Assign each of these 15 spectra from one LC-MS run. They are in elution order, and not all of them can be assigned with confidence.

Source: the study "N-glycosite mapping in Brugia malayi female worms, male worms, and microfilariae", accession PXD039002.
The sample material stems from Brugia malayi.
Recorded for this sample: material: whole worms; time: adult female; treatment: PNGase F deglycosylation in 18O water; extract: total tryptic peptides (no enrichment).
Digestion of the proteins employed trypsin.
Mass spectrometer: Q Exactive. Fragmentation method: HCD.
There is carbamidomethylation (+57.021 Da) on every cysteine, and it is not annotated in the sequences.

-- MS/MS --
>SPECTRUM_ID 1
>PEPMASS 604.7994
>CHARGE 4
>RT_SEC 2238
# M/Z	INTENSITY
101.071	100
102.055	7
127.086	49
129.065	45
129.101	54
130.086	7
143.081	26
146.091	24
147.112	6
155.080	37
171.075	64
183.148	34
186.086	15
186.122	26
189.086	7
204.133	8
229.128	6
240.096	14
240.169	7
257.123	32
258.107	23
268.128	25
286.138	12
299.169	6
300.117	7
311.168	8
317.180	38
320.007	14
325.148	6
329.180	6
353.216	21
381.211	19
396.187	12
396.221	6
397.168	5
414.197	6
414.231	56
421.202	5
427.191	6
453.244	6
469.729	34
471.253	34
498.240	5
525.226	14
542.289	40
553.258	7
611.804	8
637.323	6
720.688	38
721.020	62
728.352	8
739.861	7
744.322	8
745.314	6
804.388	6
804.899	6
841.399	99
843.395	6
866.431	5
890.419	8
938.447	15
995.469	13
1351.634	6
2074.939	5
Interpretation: AGQP(ox)GPIGDAGKP(ox)GSVGPP(ox)GEAGPP(ox)GK
Assignment confidence: 0.70
Other contenders: another sequence or form - 0.30
Annotated peaks:
- 101.071: a2
- 841.399: y9
- 171.075: internal-P(ox)G
- 721.020: y24(3+) isotope
- 414.231: y4
- 129.101: y1-H2O
- 127.086: internal-GP-CO
- 129.065: b2
- 542.289: y6
- 317.180: y3
- 720.688: y24(3+)
- 155.080: internal-GP
- 469.729: y10(2+)
- 471.253: y5
- 257.123: b3
- 143.081: internal-P(ox)G-CO
- 186.122: y2-H2O
- 268.128: internal-P(ox)GP
- 258.107: internal-P(ox)GS
- 381.211: internal-P(ox)GPI
- 186.086: internal-GQ
- 938.447: y10
- 525.226: internal-PP(ox)GEAG
- 240.096: b3-NH3
- 995.469: y11
- 286.138: internal-IGD
- 396.187: internal-QP(ox)GP
- 728.352: y8
- 204.133: y2
- 890.419: y20(2+)
- 130.086: y1-NH3
- 553.258: internal-P(ox)GPIGD
- 300.117: internal-P(ox)GE
- 739.861: b17(2+)
- 102.055: E immonium
- 396.221: y4-H2O
- 427.191: b5
- 1351.634: y15
- 299.169: y3-H2O
- 147.112: y1
- 325.148: internal-GPP(ox)G
- 414.197: internal-P(ox)GSVG
- 229.128: a3
- 637.323: b7
- 397.168: internal-PP(ox)GE
- 498.240: y11(2+)
- 421.202: y9(2+)

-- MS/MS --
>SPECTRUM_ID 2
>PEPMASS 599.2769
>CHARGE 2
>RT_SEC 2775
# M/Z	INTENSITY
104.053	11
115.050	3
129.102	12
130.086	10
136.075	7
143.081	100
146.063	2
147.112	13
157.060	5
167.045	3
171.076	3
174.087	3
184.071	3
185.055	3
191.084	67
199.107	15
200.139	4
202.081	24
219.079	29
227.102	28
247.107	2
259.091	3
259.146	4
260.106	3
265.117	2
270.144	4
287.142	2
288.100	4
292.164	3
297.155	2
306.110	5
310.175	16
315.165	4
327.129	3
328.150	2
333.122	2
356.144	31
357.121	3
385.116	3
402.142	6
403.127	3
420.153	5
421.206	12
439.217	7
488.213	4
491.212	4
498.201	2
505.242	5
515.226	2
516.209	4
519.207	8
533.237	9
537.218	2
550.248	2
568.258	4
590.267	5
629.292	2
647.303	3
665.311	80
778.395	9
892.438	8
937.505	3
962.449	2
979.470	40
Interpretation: SMSNIPEEYK
Assignment confidence: 0.99
Formula: C51H80N12O19S
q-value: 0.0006
Annotated peaks:
- 665.311: y5
- 191.084: a2
- 979.470: y8
- 356.144: internal-PEE
- 219.079: b2
- 227.102: internal-PE
- 202.081: internal-SN
- 310.175: y2
- 199.107: internal-PE-CO
- 147.112: y1
- 421.206: y3-H2O
- 129.102: y1-H2O
- 104.053: M immonium
- 130.086: y1-NH3
- 778.395: y6
- 533.237: b5
- 892.438: y7
- 519.207: internal-PEEY
- 136.075: Y immonium
- 439.217: y3
- 402.142: b4-H2O
- 505.242: a5
- 306.110: b3
- 590.267: precursor-H2O(2+)
- 420.153: b4
- 288.100: b3-H2O
- 516.209: b5-NH3
- 315.165: internal-SNI
- 568.258: y4
- 259.091: internal-EE
- 174.087: internal-SN-CO
- 647.303: y5-H2O
- 292.164: y2-H2O
- 403.127: b4-NH3
- 184.071: internal-SN-H2O
- 550.248: y4-H2O
- 515.226: b5-H2O
- 333.122: internal-MSN
- 297.155: internal-SNI-H2O
- 962.449: y8-NH3

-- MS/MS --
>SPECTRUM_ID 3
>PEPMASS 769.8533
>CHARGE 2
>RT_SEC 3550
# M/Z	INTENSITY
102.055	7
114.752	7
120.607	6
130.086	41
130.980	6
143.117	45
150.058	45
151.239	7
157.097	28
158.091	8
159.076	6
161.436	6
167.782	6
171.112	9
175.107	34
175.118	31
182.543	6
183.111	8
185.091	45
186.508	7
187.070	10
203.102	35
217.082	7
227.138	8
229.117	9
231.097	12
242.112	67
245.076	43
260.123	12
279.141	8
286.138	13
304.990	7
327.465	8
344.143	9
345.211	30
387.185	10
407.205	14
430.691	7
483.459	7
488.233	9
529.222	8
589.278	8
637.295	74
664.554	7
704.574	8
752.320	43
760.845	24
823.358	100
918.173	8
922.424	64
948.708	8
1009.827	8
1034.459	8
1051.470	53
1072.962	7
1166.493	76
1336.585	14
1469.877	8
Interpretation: TTGIN(deam)EVADTETMR
Assignment confidence: 0.99
Formula: C61H103N17O27S
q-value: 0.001
Annotated peaks:
- 823.358: y7
- 1166.493: y10
- 637.295: y5
- 242.112: b3-H2O
- 922.424: y8
- 1051.470: y9
- 185.091: b2-H2O
- 143.117: internal-GI-CO
- 752.320: y6
- 245.076: internal-N(deam)E
- 203.102: b2
- 175.107: a2
- 175.118: y1
- 760.845: precursor-H2O(2+)
- 407.205: y3
- 286.138: internal-GIN(deam)
- 260.123: b3
- 231.097: internal-TE
- 387.185: internal-TGIN(deam)
- 187.070: internal-AD
- 488.233: b5
- 344.143: internal-N(deam)EV
- 229.117: internal-IN(deam)
- 171.112: internal-GI
- 158.091: y1-NH3
- 217.082: internal-DT
- 102.055: E immonium
- 159.076: internal-TG

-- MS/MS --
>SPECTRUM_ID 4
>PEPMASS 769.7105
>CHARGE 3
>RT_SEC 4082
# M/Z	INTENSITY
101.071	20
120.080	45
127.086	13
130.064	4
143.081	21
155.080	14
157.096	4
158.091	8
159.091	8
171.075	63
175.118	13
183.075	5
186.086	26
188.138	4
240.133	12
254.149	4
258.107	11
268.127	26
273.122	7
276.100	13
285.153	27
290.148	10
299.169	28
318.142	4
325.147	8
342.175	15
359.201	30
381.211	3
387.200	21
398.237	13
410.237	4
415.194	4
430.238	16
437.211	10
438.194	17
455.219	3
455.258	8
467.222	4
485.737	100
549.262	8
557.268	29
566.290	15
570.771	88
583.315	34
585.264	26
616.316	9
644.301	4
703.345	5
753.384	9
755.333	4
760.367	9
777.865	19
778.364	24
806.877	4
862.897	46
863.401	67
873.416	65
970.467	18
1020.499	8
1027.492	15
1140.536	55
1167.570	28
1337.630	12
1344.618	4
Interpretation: IGQVGQP(ox)GPP(ox)GFP(ox)GPP(ox)GSWAPSR
Assignment confidence: 0.70
Other contenders: another sequence or form - 0.30
Annotated peaks:
- 485.737: y9(2+)
- 570.771: y11(2+)
- 863.401: y17(2+) isotope
- 873.416: y8
- 171.075: internal-P(ox)G
- 1140.536: y11
- 862.897: y17(2+)
- 120.080: F immonium
- 583.315: b6
- 359.201: y3
- 299.169: b3
- 1167.570: b12
- 285.153: internal-GQV
- 268.127: internal-P(ox)GP
- 186.086: internal-GQ
- 585.264: internal-P(ox)GPP(ox)GF
- 778.364: y15(2+) isotope
- 143.081: internal-P(ox)G-CO
- 101.071: Q immonium
- 777.865: y15(2+)
- 970.467: y9
- 438.194: internal-P(ox)GPP(ox)G
- 430.238: y4
- 1027.492: y10
- 342.175: y3-NH3
- 566.290: b6-NH3
- 155.080: internal-GP
- 127.086: internal-GP-CO
- 398.237: b4
- 175.118: y1
- 1337.630: b14
- 258.107: internal-P(ox)GS
- 437.211: y8(2+)
- 753.384: b8
- 616.316: y5
- 760.367: y7
- 158.091: y1-NH3
- 455.258: b5
- 325.147: internal-GPP(ox)G
- 159.091: W immonium
- 1020.499: b11
- 703.345: y6
- 157.096: internal-VG
- 318.142: internal-P(ox)GF
- 1344.618: y13
- 415.194: internal-PP(ox)GF
- 644.301: y12(2+)
- 381.211: b4-NH3

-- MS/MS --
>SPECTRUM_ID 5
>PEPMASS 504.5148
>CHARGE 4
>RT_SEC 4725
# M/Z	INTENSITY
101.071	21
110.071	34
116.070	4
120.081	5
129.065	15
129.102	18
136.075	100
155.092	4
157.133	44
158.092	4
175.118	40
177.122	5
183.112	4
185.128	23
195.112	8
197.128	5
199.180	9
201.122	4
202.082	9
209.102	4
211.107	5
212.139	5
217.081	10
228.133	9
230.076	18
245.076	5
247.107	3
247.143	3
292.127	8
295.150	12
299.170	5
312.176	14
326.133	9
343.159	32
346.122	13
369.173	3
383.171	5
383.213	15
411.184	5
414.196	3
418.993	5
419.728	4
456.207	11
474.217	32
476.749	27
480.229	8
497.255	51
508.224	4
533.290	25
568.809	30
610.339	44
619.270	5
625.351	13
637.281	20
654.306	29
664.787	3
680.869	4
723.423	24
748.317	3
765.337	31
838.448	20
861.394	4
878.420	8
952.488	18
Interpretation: KTDEYQLALNDLINAHR at M+1
Assignment confidence: 0.99
Formula: C87H140N26O29
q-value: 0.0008
Annotated peaks:
- 136.075: Y immonium
- 497.255: y4
- 610.339: y5
- 157.133: internal-LA-CO
- 175.118: y1
- 110.071: H immonium
- 474.217: b4
- 343.159: internal-LND
- 765.337: b6
- 568.809: y10(2+)
- 476.749: y8(2+)
- 533.290: y9(2+)
- 723.423: y6
- 185.128: internal-LA
- 101.071: Q immonium
- 637.281: b5
- 838.448: y7
- 952.488: y8
- 230.076: internal-ND
- 383.213: y3
- 312.176: y2
- 346.122: internal-TDE
- 625.351: y11(2+)
- 295.150: y2-NH3
- 456.207: b4-H2O
- 217.081: internal-TD
- 202.082: internal-ND-CO
- 228.133: internal-LN
- 292.127: internal-YQ
- 480.229: y4-NH3
- 878.420: b7
- 383.171: b6(2+)
- 212.139: b2-H2O
- 619.270: b5-H2O
- 299.170: internal-ALN
- 245.076: internal-DE
- 158.092: y1-NH3
- 419.728: y7(2+)
- 209.102: internal-AH
- 680.869: y12-NH3(2+)
- 861.394: b7-NH3
- 748.317: b6-NH3
- 414.196: internal-ALND

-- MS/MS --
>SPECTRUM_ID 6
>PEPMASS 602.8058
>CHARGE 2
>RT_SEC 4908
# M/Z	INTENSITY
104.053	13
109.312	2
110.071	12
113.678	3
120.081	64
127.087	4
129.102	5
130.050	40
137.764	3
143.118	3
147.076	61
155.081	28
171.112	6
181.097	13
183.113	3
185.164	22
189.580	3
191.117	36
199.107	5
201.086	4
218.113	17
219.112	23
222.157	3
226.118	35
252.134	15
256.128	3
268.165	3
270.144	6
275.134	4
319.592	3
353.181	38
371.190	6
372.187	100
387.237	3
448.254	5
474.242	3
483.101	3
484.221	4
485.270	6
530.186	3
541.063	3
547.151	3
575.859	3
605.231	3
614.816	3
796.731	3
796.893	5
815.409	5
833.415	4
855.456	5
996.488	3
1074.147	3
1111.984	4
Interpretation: AFMPTATIPGAQ
Assignment confidence: 0.99
Formula: C54H85N13O16S
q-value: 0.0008
Annotated peaks:
- 372.187: y4
- 120.081: F immonium
- 147.076: y1
- 130.050: y1-NH3
- 191.117: a2
- 226.118: internal-PGA
- 155.081: internal-PG
- 219.112: b2
- 218.113: y2
- 252.134: internal-PTA-H2O
- 181.097: internal-PT-H2O
- 104.053: M immonium
- 270.144: internal-PTA
- 485.270: y5
- 171.112: internal-PT-CO
- 371.190: internal-PTAT
- 815.409: b8-H2O
- 199.107: internal-PT
- 855.456: y9
- 275.134: y3
- 833.415: b8
- 201.086: y2-NH3
- 127.087: internal-PG-CO
- 268.165: internal-IPG

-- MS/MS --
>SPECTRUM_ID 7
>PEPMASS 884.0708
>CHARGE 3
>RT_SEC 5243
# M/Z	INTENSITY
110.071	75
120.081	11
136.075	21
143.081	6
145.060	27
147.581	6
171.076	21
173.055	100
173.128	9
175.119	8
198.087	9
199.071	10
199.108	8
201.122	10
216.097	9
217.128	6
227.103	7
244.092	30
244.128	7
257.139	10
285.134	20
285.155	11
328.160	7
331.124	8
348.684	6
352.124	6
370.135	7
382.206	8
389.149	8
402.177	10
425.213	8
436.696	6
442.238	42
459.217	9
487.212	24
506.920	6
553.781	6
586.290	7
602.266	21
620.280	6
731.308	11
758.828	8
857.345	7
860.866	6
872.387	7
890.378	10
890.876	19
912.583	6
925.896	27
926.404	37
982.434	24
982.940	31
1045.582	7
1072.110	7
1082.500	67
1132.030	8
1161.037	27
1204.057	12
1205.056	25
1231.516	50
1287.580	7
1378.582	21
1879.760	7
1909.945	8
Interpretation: DGASGVSLLATYHFP(ox)GGCIECPP(ox)GR
Assignment confidence: 0.75
Other contenders: another sequence or form - 0.25
Annotated peaks:
- 173.055: b2
- 110.071: H immonium
- 1082.500: y19(2+)
- 1231.516: y11
- 442.238: y4
- 926.404: y16(2+) isotope
- 982.940: y17(2+) isotope
- 244.092: b3
- 145.060: a2
- 925.896: y16(2+)
- 487.212: b6
- 982.434: y17(2+)
- 1378.582: y12
- 602.266: y5
- 171.076: internal-P(ox)G
- 136.075: Y immonium
- 285.134: internal-HF
- 890.876: y15(2+) isotope
- 1204.057: y22(2+)
- 731.308: y6
- 120.081: F immonium
- 201.122: internal-SL
- 257.139: internal-HF-CO
- 402.177: internal-TYH
- 890.378: y15(2+)
- 216.097: a3
- 459.217: a6
- 173.128: internal-SL-CO
- 331.124: b4
- 175.119: y1
- 425.213: y4-NH3
- 1132.030: y20(2+)
- 370.135: b5-H2O
- 244.128: internal-SGV
- 328.160: y3-NH3
- 143.081: internal-P(ox)G-CO

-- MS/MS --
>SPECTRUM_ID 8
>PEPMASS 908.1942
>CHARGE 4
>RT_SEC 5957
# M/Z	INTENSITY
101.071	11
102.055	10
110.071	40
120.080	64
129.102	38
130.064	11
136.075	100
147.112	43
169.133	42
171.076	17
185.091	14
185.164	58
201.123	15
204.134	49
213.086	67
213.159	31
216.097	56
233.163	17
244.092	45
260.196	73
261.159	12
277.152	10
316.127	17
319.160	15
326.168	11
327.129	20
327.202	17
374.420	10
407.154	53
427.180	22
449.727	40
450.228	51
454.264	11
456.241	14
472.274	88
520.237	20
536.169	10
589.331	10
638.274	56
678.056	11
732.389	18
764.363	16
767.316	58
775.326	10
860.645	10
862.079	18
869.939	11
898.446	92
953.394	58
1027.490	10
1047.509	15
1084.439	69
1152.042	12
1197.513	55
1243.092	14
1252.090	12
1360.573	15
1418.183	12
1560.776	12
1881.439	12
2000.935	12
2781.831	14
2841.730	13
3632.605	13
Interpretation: FLTNIQSPGGDLYEGQPAHFEVTVEPVDDPDLK at M+2
Assignment confidence: 0.55
Other contenders: FLTNIQSPGGDLYEGQ(deam)PAHFEVTVEPVDDPDLK at M+1 - 0.05; another sequence or form - 0.40
The 1 Da shift has two readings: isotope or deamidation.
Annotated peaks, taking the likeliest candidate:
- 136.075: Y immonium
- 898.446: y8
- 472.274: y4
- 260.196: y2
- 120.080: F immonium
- 450.228: y8(2+) isotope
- 147.112: y1
- 110.071: H immonium
- 449.727: y8(2+)
- 129.102: y1-H2O
- 427.180: internal-PVDD
- 327.129: internal-PGGD
- 233.163: a2
- 1243.092: b23-NH3(2+)
- 261.159: b2
- 101.071: Q immonium
- 454.264: y4-H2O
- 326.168: internal-VEP
- 102.055: E immonium
- 1027.490: y9
- 589.331: b5

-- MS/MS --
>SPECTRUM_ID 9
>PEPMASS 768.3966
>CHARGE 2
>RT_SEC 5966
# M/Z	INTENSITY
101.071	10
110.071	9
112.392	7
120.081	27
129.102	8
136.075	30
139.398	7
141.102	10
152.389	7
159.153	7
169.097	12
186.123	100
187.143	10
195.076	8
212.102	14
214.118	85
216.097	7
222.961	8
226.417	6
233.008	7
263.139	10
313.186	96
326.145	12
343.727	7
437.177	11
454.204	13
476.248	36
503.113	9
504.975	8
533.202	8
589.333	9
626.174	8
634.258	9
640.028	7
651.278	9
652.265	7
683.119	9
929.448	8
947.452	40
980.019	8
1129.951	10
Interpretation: NVVYLPNNQNTLF
Assignment confidence: 0.65
Other contenders: another sequence or form - 0.35
Annotated peaks:
- 186.123: a2
- 313.186: b3
- 214.118: b2
- 947.452: y8
- 476.248: b4
- 136.075: Y immonium
- 120.081: F immonium
- 212.102: internal-PN
- 454.204: internal-PNNQ
- 326.145: internal-PNN
- 101.071: Q immonium
- 263.139: internal-VY
- 589.333: b5
- 929.448: y8-H2O
- 216.097: internal-NT

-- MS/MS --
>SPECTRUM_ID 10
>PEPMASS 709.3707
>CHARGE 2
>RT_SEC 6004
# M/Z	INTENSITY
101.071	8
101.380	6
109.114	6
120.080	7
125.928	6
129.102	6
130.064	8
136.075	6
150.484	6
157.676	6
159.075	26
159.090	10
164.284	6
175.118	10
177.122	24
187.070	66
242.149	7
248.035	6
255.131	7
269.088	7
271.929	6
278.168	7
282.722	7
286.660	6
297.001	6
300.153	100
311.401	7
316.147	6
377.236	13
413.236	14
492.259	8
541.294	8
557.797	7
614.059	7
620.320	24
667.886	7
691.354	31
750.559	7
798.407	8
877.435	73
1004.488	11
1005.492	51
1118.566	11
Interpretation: DALLQWAQDVTR at M+2
Assignment confidence: 0.98
Formula: C62H98N18O20
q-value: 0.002
Annotated peaks:
- 300.153: b3
- 187.070: b2
- 159.075: a2
- 413.236: b4
- 175.118: y1
- 159.090: W immonium
- 101.071: Q immonium
- 798.407: b7
- 541.294: b5
- 316.147: internal-DVT

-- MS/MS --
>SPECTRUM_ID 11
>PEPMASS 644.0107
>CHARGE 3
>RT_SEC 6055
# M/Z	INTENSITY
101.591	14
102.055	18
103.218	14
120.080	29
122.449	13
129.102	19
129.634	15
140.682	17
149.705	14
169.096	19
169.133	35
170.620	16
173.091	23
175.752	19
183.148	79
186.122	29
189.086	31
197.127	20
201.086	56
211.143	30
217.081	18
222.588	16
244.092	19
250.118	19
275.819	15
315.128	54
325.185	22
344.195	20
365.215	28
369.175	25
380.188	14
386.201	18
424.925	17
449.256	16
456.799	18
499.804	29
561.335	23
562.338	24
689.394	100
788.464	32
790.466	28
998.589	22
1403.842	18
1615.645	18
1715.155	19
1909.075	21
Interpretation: AENVMGLSEPLVGAPVFAK at M+1
Assignment confidence: 0.90
Formula: C87H141N21O26S
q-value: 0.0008
Annotated peaks:
- 689.394: y7
- 201.086: b2
- 315.128: b3
- 788.464: y8
- 120.080: F immonium
- 499.804: y10(2+)
- 365.215: y3
- 562.338: y5 isotope
- 561.335: y5
- 173.091: a2
- 325.185: internal-VGAP
- 998.589: y10
- 344.195: internal-PVF
- 129.102: y1-H2O
- 102.055: E immonium

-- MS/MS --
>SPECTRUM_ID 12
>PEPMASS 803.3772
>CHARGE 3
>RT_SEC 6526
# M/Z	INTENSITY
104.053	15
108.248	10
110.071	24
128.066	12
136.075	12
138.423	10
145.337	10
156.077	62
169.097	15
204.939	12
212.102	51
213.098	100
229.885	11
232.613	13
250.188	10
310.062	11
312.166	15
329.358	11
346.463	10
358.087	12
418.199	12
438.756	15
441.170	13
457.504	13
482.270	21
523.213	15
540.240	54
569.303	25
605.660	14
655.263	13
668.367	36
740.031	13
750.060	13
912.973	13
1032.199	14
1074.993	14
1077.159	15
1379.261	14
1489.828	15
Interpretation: DGGPNVDPNNLSGGMTDVVSGLVGH
Assignment confidence: 0.90
Formula: C99H158N30O38S
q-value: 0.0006
Annotated peaks:
- 213.098: y2
- 156.077: y1
- 540.240: b6
- 212.102: internal-PN
- 668.367: y7
- 569.303: y6
- 110.071: H immonium
- 482.270: y5
- 104.053: M immonium
- 312.166: y3
- 523.213: b6-NH3
- 441.170: b5
- 655.263: b7

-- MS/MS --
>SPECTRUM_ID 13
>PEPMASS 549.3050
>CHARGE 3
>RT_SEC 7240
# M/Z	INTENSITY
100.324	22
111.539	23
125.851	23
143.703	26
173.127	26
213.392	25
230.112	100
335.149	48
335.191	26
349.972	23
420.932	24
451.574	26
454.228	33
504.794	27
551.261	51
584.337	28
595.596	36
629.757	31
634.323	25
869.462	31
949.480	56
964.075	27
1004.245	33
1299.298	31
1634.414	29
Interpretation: TGAIQILGDILSESTK
Assignment confidence: 0.90
Formula: C71H124N18O26
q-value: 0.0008
Annotated peaks:
- 230.112: b3
- 949.480: y9
- 551.261: y5
- 454.228: b5-NH3
- 869.462: b9
- 584.337: b6
- 335.191: y3

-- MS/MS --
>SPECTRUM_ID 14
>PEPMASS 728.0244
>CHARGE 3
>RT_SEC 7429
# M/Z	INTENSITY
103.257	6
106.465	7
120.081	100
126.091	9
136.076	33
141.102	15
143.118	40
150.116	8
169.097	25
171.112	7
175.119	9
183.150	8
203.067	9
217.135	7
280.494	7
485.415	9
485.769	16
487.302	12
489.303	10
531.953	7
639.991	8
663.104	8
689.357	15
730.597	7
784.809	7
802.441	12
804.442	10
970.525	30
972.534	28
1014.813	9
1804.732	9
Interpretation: GISDDDFEALFPALSDAQIR at M+2
Assignment confidence: 0.90
Formula: C96H146N24O34
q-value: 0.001
Annotated peaks:
- 120.081: F immonium
- 143.118: a2
- 970.525: y9
- 169.097: internal-PA
- 485.769: y9(2+)
- 141.102: internal-PA-CO
- 689.357: y6
- 487.302: y4
- 802.441: y7
- 203.067: internal-SD
- 175.119: y1
- 171.112: b2

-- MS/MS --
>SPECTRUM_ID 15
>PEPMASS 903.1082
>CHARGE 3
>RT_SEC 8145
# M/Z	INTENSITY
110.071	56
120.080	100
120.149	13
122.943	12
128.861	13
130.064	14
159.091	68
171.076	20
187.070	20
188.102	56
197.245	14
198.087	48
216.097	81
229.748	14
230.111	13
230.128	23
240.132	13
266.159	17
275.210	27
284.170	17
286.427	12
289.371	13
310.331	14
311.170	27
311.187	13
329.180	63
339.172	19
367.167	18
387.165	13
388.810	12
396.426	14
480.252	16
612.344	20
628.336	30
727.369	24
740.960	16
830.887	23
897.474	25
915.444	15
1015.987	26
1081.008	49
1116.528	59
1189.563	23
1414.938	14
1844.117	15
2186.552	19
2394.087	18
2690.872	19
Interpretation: NTLFAEWALGEEFTAEAVDSLQHK at M+1
Assignment confidence: 0.90
Formula: C122H180N30O40
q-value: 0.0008
Annotated peaks:
- 120.080: F immonium
- 216.097: b2
- 159.091: W immonium
- 329.180: b3
- 188.102: a2
- 110.071: H immonium
- 198.087: b2-H2O
- 311.170: b3-H2O
- 1015.987: y18(2+)
- 897.474: y8
- 727.369: y6
- 1189.563: y21(2+)
- 830.887: y15(2+)
- 612.344: y5
- 187.070: internal-GE
- 266.159: y2-H2O
- 284.170: y2
- 387.165: internal-AEW